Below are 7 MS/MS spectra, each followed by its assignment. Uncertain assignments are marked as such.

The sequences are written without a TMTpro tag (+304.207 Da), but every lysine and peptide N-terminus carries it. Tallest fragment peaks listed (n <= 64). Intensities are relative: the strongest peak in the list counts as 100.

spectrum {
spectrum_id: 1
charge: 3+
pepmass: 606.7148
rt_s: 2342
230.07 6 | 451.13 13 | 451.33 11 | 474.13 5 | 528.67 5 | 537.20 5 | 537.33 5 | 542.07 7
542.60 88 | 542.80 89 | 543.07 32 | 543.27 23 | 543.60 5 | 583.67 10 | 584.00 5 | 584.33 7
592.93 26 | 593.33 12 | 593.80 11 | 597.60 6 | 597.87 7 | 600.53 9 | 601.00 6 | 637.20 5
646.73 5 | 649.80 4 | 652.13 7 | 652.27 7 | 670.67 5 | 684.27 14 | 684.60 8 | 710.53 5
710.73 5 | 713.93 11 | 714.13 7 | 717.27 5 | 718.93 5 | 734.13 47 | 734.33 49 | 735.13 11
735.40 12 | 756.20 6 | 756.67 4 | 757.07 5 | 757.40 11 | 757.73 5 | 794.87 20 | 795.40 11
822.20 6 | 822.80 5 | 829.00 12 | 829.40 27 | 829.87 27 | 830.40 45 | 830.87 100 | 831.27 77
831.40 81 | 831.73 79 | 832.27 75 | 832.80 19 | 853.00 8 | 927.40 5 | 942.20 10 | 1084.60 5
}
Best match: SFLKPGEK 65% or anything else 35%
Fragment ions:
542.80,b_4++
734.33,y_4
684.27,b_7++
451.13,y_1
713.93,y_7++
583.67,y_5++
652.27,b_3
1084.60,b_4
637.20,y_3

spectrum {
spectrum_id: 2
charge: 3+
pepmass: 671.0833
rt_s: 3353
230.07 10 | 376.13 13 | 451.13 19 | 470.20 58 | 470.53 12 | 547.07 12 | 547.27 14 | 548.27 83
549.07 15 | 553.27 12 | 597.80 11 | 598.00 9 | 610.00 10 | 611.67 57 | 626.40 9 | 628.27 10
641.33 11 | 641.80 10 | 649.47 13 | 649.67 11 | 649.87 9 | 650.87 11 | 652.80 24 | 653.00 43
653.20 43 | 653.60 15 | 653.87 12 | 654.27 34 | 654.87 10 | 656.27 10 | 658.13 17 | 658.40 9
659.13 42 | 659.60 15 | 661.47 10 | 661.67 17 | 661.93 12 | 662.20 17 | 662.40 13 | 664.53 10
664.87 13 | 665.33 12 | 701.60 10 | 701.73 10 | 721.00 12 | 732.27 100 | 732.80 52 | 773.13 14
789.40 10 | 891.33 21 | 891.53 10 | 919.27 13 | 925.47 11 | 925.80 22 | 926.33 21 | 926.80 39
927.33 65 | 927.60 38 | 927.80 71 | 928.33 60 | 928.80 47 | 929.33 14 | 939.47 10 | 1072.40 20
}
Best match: AMKPWIQPK 45% or anything else 55%
Fragment ions:
732.27,b_7++
548.27,y_2
470.20,b_3++
611.67,b_5++
1072.40,y_6
451.13,y_1
549.07,y_2 isotope
376.13,b_1
789.40,y_4
939.47,b_3

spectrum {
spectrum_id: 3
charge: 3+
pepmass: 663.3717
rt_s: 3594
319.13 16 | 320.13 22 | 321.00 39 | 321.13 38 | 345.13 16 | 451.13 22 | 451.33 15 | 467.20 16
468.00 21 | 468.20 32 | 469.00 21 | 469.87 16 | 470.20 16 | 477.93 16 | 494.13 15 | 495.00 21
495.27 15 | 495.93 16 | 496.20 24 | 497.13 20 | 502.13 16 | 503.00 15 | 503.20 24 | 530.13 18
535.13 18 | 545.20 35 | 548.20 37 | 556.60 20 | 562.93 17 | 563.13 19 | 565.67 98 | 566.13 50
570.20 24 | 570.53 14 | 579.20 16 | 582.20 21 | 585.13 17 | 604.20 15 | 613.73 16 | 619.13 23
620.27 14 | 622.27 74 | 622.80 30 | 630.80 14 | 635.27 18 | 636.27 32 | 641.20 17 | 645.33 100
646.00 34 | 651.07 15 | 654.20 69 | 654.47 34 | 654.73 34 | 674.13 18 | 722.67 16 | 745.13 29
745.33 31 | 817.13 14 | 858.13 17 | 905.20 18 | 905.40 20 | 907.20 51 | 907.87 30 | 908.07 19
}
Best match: unassigned

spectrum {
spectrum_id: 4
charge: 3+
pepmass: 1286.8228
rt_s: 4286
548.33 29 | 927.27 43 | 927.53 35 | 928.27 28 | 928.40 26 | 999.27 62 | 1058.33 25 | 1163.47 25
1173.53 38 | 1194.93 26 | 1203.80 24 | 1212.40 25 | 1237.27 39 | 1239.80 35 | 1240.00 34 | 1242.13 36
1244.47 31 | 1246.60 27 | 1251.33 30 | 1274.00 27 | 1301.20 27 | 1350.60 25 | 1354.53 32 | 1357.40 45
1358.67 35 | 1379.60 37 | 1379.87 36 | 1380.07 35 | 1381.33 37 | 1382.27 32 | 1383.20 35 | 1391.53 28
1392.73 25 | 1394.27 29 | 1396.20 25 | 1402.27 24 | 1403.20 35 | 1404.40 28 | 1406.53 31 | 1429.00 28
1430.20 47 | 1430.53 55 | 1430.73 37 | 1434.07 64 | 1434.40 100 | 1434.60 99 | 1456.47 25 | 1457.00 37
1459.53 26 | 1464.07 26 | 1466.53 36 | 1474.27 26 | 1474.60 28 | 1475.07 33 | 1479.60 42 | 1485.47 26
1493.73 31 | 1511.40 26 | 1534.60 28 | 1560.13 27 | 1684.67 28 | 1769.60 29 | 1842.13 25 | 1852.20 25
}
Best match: no reliable match

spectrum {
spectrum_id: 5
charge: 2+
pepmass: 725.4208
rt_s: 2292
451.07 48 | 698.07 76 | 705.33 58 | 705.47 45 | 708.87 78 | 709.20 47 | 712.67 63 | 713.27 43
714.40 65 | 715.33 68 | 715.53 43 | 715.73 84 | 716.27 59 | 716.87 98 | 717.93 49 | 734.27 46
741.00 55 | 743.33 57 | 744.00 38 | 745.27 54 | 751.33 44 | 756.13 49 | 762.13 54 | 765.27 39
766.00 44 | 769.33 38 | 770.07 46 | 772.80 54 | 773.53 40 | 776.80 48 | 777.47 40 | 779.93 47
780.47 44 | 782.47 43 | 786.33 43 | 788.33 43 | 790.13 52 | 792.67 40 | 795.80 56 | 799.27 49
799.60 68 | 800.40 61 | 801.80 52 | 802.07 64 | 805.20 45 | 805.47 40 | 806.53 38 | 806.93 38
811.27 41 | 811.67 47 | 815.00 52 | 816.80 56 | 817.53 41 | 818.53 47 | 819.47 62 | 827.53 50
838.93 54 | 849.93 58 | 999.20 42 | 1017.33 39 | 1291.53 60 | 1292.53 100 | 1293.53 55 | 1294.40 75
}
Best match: QAFNAYK 25% or anything else 75%
Fragment ions:
799.60,y_4
1017.33,y_6

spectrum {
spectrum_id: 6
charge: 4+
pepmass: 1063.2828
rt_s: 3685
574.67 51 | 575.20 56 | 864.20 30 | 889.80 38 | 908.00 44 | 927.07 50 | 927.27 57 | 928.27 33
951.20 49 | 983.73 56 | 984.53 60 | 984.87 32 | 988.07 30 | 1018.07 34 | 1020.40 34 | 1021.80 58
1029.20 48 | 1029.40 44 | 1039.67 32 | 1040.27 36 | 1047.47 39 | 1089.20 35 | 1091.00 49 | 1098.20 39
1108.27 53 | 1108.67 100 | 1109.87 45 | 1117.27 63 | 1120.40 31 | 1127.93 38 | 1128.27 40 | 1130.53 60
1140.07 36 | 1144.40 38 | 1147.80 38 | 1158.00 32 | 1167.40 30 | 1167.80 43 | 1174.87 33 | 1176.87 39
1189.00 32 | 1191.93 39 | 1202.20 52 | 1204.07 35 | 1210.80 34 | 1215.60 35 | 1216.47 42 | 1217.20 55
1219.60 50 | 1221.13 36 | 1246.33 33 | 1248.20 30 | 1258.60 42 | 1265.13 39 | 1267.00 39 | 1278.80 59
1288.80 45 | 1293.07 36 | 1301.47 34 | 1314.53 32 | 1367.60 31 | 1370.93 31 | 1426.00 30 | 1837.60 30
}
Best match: not identified

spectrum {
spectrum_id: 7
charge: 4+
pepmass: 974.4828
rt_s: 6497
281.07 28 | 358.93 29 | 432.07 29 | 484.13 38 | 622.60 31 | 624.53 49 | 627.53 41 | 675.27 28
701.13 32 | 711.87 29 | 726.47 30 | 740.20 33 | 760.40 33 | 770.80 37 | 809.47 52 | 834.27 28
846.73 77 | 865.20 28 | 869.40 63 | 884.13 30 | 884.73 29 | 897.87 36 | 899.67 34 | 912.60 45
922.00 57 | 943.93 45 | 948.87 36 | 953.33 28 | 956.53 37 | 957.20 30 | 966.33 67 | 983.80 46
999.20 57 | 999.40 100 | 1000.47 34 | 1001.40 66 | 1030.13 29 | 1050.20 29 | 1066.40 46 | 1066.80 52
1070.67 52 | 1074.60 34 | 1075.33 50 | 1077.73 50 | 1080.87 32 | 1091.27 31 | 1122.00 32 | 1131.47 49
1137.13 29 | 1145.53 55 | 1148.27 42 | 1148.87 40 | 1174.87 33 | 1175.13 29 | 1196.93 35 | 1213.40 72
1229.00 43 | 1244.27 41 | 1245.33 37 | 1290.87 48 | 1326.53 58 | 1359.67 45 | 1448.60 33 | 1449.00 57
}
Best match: none found

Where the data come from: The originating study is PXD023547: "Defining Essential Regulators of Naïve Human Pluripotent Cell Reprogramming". The analysed material came from Homo sapiens. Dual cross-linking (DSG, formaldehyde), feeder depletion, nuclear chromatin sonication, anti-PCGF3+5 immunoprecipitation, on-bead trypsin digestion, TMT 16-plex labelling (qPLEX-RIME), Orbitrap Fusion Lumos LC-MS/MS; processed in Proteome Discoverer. The sample: material: pluripotent stem cell chromatin; extract: anti-PCGF3+5 chromatin immunoprecipitation (RIME). The digestion used trypsin. Data were collected with CID fragmentation on Orbitrap Fusion Lumos. Fragment m/z values are accurate only to about 0.5.